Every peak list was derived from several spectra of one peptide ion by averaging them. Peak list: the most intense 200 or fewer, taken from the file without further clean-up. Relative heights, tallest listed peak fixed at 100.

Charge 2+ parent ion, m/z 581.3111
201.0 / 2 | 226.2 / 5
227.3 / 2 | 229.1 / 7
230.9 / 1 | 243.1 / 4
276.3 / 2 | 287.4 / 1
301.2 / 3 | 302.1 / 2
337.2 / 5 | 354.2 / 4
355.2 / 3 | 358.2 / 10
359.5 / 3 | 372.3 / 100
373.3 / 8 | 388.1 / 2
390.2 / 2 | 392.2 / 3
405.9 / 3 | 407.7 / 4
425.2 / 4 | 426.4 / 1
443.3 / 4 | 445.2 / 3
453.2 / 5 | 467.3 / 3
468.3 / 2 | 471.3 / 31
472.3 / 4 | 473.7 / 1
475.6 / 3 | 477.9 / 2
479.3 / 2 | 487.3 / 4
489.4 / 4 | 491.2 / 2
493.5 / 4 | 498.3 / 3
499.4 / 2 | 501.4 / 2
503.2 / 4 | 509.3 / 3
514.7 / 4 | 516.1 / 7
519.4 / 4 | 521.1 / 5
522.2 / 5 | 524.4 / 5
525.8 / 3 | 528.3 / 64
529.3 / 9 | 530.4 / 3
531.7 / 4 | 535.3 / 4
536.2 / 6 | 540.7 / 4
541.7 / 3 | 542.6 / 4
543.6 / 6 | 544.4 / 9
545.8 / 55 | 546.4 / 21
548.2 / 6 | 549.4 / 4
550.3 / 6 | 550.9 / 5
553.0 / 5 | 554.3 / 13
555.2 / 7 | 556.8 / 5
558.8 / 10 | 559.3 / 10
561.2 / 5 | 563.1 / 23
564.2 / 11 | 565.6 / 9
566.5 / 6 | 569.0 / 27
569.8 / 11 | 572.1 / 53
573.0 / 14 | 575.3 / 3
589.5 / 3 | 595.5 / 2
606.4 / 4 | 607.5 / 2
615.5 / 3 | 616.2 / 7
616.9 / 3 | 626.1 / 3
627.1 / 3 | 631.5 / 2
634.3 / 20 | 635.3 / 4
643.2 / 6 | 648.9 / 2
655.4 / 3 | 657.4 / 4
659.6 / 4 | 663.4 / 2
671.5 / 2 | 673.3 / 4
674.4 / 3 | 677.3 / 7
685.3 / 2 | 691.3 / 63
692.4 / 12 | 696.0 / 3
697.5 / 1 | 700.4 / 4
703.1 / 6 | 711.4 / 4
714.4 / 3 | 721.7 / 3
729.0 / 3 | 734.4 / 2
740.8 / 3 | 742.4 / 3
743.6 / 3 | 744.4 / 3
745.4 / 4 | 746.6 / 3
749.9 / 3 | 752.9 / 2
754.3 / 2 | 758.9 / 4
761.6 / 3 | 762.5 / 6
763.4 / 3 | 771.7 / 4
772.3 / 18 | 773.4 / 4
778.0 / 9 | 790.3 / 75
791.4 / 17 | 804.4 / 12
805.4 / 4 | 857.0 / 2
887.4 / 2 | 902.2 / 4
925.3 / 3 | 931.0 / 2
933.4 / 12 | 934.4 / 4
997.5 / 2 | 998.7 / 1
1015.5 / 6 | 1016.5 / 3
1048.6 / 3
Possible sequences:
1) LDELYGVPQK [confident]
Calculated mass: 1160.6077 Da | Share of listed intensity explained: 46% | Bonds covered: 7 of 9 | From protein: Trehalose-phosphatase (tpp1, P78875) | Residues: 351-360 | Organism: Schizosaccharomyces pombe
Explained peaks:
y3 372.3
y5 528.3
y7 804.4
y8 933.4
y9 1048.6
b2 229.1
b3 358.2
b5 634.3
b7 790.3
b8 887.4
b9 1015.5
b7-H2O 772.3
b9-H2O 997.5
y4 or b4 471.3
y6 or b6 691.3
precursor-H2O²⁺ 572.1
y3 isotope 373.3
y5 isotope 529.3
b5 isotope 635.3
b7-H2O isotope 773.4
b7 isotope 791.4
y7 isotope 805.4
y8 isotope 934.4
b9 isotope 1016.5

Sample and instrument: The sample originates from Schizosaccharomyces pombe. For these spectra the fragmentation method was CID. Fragment masses are of low resolution, good to about 0.5 m/z.